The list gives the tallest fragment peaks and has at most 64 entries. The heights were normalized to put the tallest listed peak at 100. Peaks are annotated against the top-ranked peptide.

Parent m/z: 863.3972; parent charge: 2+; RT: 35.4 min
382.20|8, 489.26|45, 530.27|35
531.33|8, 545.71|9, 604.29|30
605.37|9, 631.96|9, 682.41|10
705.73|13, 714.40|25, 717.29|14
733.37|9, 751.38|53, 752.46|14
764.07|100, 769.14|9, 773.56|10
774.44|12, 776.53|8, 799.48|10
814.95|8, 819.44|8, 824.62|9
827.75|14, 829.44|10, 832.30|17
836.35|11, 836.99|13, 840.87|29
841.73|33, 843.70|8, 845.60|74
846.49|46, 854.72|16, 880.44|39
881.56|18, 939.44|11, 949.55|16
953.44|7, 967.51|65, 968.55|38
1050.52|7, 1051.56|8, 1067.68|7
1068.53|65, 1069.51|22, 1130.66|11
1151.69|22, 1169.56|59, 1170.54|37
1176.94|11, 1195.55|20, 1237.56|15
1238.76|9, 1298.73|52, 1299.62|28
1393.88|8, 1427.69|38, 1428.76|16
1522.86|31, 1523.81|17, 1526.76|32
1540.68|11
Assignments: 489.26 y3 +RE[+57.0215]K, 604.29 y4 +D, 751.38 y5 +F, 880.44 y6 +E, 967.51 y7 +S, 1068.53 y8 +T, 1169.56 y9 +T, 1298.73 y10 +E, 1427.69 y11 +E, 714.40 y11++, 1526.76 y12 +V, 764.07 y12++, 1237.56 b11, 733.37 y5-H2O, 949.55 y7-H2O, 1050.52 y8-H2O, 1051.56 y8-NH3, 829.44 b8-NH3, 854.72 precursor-H2O++, 605.37 y4 isotope, 752.46 y5 isotope, 881.56 y6 isotope, 968.55 y7 isotope, 1069.51 y8 isotope, 1170.54 y9 isotope, 1238.76 b11 isotope, 1299.62 y10 isotope, 1428.76 y11 isotope
Peptide call: AQVEETTSEFDRE[+57.0215]K, 60%; alternatively AQVEETTSEFDREK[+57.0215], 15%

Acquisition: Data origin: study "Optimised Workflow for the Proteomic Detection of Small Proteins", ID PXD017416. Material from Bacillus subtilis subsp. subtilis str. 168 was analysed. Conditions of this sample: strain: 168 trp+; material: cells; extract: trypsin digest; method: LTQ Orbitrap Elite, CID. Cleavage enzyme: trypsin. These are CID spectra. Expect fragment mass errors of up to 0.5 m/z.